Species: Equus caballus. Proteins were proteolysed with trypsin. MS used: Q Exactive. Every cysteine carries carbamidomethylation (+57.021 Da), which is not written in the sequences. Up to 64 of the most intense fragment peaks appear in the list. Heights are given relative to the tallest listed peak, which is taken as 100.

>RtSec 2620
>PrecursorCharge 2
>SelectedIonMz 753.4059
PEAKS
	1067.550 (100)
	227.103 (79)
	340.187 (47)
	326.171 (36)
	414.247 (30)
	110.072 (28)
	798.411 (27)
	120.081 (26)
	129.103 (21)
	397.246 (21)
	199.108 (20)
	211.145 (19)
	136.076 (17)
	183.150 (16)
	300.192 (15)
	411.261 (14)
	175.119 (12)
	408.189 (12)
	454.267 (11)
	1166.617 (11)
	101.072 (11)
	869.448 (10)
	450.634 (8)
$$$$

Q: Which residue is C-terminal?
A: Arginine (R).

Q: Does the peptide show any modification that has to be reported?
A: No modification to report.

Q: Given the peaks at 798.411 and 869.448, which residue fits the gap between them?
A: Gap: 71.037 | Match: alanine (A) | Residue mass: 71.037

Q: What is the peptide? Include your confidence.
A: IPEVPTAPTADAAPR
Posterior probability: 0.99

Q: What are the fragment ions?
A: {"y1": 175.119, "y4": 414.247, "y8": 798.411, "y9": 869.448, "y11": 1067.550, "y12": 1166.617, "b2": 211.145, "b3": 340.187, "a2": 183.150, "int. PT": 199.108, "int. PE": 227.103, "int. PEV": 326.171}

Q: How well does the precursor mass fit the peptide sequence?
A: Error in ppm: +5.8 (calculated m/z 753.4016).

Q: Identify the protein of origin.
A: Septin 9 (SEPTIN9, A0A3Q2I0C5), residues 220 to 234.

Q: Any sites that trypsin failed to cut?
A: No, none.